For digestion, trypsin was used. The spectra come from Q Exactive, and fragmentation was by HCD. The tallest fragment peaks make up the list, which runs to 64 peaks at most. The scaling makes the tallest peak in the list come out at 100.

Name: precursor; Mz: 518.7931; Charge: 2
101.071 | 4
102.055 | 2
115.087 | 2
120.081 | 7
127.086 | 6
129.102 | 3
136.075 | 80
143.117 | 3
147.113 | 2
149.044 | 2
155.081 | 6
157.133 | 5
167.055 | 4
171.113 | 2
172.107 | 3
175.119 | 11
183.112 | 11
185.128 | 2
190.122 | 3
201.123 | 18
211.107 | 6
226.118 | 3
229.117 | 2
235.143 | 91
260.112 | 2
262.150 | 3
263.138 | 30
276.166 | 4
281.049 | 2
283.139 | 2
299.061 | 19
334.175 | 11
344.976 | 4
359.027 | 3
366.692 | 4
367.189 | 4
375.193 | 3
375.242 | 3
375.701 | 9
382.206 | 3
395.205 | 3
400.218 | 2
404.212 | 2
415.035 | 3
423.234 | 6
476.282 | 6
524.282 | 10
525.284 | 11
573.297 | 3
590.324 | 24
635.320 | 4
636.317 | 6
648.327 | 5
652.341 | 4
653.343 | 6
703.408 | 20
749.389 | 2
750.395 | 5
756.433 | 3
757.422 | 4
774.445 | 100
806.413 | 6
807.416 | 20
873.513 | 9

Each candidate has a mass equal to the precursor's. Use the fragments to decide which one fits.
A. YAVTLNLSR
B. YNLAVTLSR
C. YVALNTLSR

The answer is C.

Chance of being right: 99%
Ion assignments: {"y7": 774.445, "a2": 235.143, "immonium Y": 136.075, "b2": 263.138, "y5": 590.324, "y6": 703.408, "internal LS": 201.123, "b3": 334.175, "internal LS-H2O": 183.112, "y1": 175.119, "y8": 873.513, "y4": 476.282, "internal AL-CO": 157.133, "b7-H2O": 757.422, "y5-NH3": 573.297, "y2": 262.150, "y7-H2O": 756.433, "internal VA-CO": 143.117, "internal AL": 185.128, "internal VA": 171.113, "internal ALNT": 400.218}